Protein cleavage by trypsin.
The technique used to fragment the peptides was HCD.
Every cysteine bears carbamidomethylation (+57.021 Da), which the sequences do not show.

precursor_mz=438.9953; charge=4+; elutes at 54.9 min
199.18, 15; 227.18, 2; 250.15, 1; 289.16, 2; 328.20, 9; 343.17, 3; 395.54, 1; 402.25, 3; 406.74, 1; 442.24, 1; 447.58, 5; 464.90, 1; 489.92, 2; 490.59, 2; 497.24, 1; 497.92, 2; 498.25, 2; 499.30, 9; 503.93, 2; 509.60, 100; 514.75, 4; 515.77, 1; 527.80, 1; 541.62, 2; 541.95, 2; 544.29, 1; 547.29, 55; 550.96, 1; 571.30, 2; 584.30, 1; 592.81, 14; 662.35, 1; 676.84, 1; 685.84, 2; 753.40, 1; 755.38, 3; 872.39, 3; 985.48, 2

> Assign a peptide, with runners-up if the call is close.
LLGQ(deam)RPGPYDRPIGGR
Confidence: 0.85
Lower-ranked matches: LLGQRPGPYDRPIGGR isolated at M+1 (confidence 0.15)

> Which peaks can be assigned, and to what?
199.18 = a2, 227.18 = b2, 250.15 = y5^2, 289.16 = y3, 328.20 = y6^2, 343.17 = internal GQ(deam)R, 395.54 = y11^3, 402.25 = y4, 447.58 = y12^3, 490.59 = y13^3, 499.30 = y5, 509.60 = y14^3, 544.29 = y10^2, 547.29 = y15^3, 584.30 = y11-NH3^2, 592.81 = y11^2, 662.35 = y12-NH3^2, 753.40 = y7-NH3, 755.38 = y14-NH3^2

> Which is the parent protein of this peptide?
Heterogeneous nuclear ribonucleoprotein H3 (HNRNPH3, P31942), residues 106 to 121.

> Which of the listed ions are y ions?
y3, y4, y5, y6, y10, y11, y12, y13, y14 and y15.

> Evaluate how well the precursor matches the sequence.
The theoretical m/z is 438.9931, which gives an error of +5.1 ppm.